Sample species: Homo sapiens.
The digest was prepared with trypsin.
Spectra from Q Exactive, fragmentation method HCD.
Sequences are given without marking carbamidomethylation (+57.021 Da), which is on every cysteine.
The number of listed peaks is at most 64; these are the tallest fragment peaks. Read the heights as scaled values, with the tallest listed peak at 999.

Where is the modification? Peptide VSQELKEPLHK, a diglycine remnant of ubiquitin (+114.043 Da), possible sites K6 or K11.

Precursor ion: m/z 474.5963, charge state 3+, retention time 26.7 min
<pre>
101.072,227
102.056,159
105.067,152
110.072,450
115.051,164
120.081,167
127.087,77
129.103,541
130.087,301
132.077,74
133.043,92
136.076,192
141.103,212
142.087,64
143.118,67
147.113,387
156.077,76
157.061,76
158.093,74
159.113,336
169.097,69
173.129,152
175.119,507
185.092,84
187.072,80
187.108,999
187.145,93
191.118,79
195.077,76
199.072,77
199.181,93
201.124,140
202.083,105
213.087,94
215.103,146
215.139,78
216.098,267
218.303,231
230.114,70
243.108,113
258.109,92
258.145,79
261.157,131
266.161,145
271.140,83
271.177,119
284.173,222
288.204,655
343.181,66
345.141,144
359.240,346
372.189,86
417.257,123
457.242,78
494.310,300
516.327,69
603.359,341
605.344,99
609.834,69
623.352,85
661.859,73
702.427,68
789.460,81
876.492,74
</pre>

With the modification on K6 there is a fit to y1 at 147.113, y2 at 284.173 and y4 at 494.310; with it on K11 there is not. The location is K6: VSQELK(+114.04)EPLHK.

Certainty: confident
Fragment matches:
mz,ion
101.07,immonium Q
102.06,immonium E
110.07,immonium H
129.10,y1-18
130.09,y1-17
147.11,y1
159.11,a2
169.10,b2-18
187.11,b2
266.16,y2-18
284.17,y2
345.14,int. SQE
494.31,y4
605.34,y5-18
609.83,y9-17^2+
623.35,y5
661.86,y10^2+